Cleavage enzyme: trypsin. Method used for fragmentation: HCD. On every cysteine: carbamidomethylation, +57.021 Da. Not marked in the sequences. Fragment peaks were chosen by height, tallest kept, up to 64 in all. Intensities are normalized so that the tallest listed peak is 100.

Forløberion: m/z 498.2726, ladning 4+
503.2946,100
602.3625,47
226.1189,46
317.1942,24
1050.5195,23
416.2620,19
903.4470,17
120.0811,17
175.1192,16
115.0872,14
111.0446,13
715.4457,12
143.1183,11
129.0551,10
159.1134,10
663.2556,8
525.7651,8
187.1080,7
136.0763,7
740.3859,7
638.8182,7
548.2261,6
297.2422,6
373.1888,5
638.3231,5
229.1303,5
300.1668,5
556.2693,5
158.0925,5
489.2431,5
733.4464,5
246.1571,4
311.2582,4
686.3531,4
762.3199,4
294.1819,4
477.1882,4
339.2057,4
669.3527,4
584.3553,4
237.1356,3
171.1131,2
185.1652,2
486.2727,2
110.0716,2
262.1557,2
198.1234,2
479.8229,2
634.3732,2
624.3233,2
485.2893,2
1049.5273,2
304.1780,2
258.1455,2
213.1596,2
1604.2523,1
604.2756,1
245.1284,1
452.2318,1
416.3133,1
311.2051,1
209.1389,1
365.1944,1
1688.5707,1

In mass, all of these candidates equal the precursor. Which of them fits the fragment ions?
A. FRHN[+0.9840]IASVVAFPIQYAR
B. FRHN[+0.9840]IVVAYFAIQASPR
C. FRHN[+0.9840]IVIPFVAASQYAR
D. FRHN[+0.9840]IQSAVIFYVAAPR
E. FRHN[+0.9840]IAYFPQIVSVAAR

E = FRHN[+0.9840]IAYFPQIVSVAAR. Number of matched b and y ions: 6 for A, 4 for B, 5 for C, 4 for D and 16 for E.

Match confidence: confident, 99%
Annotation: y1 175.1192, y2 246.1571, y3 317.1942, y4 416.2620, y5 503.2946, y6 602.3625, y7 715.4457, b2 304.1780, b4 556.2693, b5 669.3527, b6 740.3859, b7 903.4470, b7(2+) 452.2318, b8 1050.5195, b8(2+) 525.7651, b10(2+) 638.3231, y1-NH3 158.0925, y2-NH3 229.1303, y3-NH3 300.1668, y5-H2O 485.2893, y5-NH3 486.2727, y6-H2O 584.3553, b11-NH3(2+) 686.3531, internal-VA-CO 143.1183, internal-VS-CO 159.1134, internal-VA 171.1131, internal-IV-CO 185.1652, internal-VS 187.1080, internal-PQ-CO 198.1234, internal-IV 213.1596, internal-PQ 226.1189, internal-FP 245.1284, internal-SVA 258.1455, internal-PQI 339.2057, internal-FPQ 373.1888, immonium H 110.0716, immonium F 120.0811, immonium Y 136.0763